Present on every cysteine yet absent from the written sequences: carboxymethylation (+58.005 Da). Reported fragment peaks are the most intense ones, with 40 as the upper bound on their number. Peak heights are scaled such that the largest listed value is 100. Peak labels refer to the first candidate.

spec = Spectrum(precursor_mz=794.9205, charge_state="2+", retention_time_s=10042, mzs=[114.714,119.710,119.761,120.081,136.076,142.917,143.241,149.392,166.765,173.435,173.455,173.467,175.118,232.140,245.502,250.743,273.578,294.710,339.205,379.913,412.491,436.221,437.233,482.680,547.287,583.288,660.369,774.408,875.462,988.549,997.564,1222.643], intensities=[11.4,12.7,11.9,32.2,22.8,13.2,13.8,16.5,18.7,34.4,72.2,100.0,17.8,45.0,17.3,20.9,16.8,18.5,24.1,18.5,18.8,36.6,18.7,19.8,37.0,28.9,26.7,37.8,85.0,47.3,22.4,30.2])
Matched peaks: 175.118 [y1 +R], 232.140 [y2 +G], 547.287 [y5 +SLD], 660.369 [y6 +I], 774.408 [y7 +N], 875.462 [y8 +T], 988.549 [y9 +L], 1222.643 [y11 +SF], 436.221 [b5-18], 583.288 [b6-18], 120.081 [immonium F]
Matches: {"(-17.03)-QAALSFLTNISLDGR": 0.99}
Modifications: cyclisation to pyroglutamate on the N-terminus
Precursor error: +0.5 ppm
Intensity explained: 45%
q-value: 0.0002
Protein match: CDK5 and ABL1 enzyme substrate 1 (CABLES1, Q8TDN4)
Location: 63-77
Precursor neutral mass: 1587.826 Da
Order not shown by the fragments: Q1-L4, S5-F6, S11-D13

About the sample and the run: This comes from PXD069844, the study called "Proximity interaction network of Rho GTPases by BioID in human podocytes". The sample is from Homo sapiens. BioID proximity labelling in immortalized human podocytes with BirA-tagged RhoA, Rac1 and Cdc42 baits. Baits cover wild-type, nucleotide-free and constitutively active forms to map interactors of each nucleotide state. Recorded for this sample: material: immortalized podocytes, streptavidin pulldown; treatment: BioID bait Rac1; genotype: nucleotide-free mutant. Protease used: trypsin. These spectra were measured on Orbitrap Fusion.